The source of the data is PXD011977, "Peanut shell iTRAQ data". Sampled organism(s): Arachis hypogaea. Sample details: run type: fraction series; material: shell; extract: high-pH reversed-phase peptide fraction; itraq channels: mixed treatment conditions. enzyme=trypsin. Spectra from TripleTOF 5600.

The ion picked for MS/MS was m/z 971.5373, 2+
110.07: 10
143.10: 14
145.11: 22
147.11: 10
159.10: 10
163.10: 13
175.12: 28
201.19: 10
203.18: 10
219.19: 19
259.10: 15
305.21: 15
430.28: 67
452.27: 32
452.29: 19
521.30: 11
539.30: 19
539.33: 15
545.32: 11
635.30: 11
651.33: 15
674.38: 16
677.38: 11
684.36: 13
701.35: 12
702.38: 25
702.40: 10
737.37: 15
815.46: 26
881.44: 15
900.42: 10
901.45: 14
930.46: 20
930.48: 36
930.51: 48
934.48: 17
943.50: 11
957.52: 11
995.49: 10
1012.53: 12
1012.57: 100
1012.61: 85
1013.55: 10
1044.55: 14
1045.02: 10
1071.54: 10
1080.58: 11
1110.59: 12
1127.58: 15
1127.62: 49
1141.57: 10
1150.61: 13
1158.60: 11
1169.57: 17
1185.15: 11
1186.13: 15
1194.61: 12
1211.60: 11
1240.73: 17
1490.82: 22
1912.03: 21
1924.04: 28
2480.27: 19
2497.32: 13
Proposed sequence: [+304.2054]-FSYLN[+0.9840]GPTIVDAALR - 99%
Calculated monoisotopic mass: 1941.0514 Da
Backbone bonds with an ion: 7 of 14
Protein match: Methylcrotonoyl-CoA carboxylase subunit alpha (Ahy_A02g008765, A0A445EFE9)
Residues whose order the peaks leave open: G6-D11, A12-L14
What each peak is: 175.12 is y1+ | 430.28 is y4+ | 1012.57 is y10+ | 1127.62 is y11+ | 452.29 is b1+ | 539.30 is b2+ | 702.38 is b3+ | 815.46 is b4+ | 930.48 is b5+ | 1110.59 is y11-NH3+ | 737.37 is y14-NH3++ | 521.30 is b2-H2O+ | 684.36 is b3-H2O+ | 674.38 is a3+